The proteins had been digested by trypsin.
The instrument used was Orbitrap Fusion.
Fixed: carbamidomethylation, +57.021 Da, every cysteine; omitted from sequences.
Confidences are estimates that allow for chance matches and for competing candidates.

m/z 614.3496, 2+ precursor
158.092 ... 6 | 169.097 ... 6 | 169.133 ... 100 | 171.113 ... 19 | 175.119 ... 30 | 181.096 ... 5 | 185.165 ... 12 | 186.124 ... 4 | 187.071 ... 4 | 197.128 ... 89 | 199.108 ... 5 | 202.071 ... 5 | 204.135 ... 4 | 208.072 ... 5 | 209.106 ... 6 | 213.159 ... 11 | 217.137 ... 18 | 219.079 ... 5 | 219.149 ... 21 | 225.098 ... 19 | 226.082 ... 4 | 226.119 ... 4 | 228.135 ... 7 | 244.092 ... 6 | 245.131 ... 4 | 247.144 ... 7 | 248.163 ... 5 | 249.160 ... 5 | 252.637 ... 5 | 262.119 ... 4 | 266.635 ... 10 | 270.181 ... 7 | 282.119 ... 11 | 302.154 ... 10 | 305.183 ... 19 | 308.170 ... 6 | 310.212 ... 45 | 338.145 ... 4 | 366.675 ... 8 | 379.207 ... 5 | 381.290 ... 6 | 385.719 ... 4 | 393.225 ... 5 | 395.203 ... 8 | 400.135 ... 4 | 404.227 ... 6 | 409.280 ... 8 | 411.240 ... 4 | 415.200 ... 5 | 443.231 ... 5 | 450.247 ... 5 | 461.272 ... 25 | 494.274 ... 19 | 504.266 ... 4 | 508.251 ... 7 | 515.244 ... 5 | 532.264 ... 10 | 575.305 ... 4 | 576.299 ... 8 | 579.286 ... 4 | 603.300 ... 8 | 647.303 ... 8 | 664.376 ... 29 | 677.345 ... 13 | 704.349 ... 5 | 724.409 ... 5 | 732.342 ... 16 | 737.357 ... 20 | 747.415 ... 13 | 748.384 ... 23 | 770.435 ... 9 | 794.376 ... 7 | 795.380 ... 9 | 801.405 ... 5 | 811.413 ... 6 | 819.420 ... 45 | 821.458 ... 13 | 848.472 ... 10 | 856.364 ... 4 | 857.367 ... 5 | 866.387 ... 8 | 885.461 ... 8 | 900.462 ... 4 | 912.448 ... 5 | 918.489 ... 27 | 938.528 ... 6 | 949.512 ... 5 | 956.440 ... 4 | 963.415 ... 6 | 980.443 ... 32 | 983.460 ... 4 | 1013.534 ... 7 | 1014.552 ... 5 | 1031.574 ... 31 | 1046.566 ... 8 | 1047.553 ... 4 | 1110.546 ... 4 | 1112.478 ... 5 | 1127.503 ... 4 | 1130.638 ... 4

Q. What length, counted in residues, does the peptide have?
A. 13 residues long.

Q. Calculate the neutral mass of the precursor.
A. The calculation (m/z − 1.00728) × 2 returns 1226.685 Da.

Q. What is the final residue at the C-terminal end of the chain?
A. Lysine [K].

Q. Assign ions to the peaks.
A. y2+ (248.163); y3+ (305.183); y5+ (461.272); y6+ (576.299); y7+ (677.345); y8+ (748.384); y9+ (819.420); y10+ (918.489); y11+ (1031.574); y12+ (1130.638); b2+ (197.128); b3+ (310.212); b4+ (409.280); y9-H2O+ (801.405); y11-NH3+ (1014.552); a2+ (169.133); int VA (171.113); int VL-CO (185.165); int VL (213.159)

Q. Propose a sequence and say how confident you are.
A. PVLVAATDGVGTK, high

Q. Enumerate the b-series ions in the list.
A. b2, b3 and b4.

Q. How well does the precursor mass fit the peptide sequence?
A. The calculated m/z equals 614.3508; accordingly, the error equals -2.0 ppm.

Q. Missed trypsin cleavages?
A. No, none.

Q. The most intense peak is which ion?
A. Assignment for m/z 169.133: a2+, i.e. the first 2 residues (PV), charge 1+, minus CO.